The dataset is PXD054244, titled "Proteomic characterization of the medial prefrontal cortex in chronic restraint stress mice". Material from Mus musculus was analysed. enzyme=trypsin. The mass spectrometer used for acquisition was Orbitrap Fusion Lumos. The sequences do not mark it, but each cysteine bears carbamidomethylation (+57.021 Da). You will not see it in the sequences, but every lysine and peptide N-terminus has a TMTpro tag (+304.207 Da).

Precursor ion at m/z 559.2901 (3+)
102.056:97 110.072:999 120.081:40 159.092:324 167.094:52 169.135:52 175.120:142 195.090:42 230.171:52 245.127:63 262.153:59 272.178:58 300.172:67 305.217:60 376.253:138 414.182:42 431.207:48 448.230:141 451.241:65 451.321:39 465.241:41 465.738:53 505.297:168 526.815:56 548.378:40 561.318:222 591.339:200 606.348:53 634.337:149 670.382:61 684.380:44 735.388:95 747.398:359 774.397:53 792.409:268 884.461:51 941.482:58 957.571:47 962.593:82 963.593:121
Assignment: AEETGHWLWSR
Chance of being right: 99%
Could also be: nothing close
Modifications: only the fixed ones; Elemental formula: C70[13C]7H111N19[15N]2O21; Precursor error: +2.7 ppm; Bond coverage: 10 of 10; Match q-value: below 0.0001
Assignments:
  102.06 immonium E
  110.07 immonium H
  159.09 immonium W
  167.09 int GH-CO
  175.12 y1
  195.09 int GH
  245.13 y2-NH3
  262.15 y2
  272.18 int WL-CO
  300.17 int WL
  305.22 whole tag
  376.25 b1
  431.21 y3-NH3
  448.23 y3
  465.24 b6++
  505.30 b2
  561.32 y4
  606.35 a3
  634.34 b3
  735.39 b4
  747.40 y5
  774.40 b5-H2O
  792.41 b5
  884.46 y6
  941.48 y7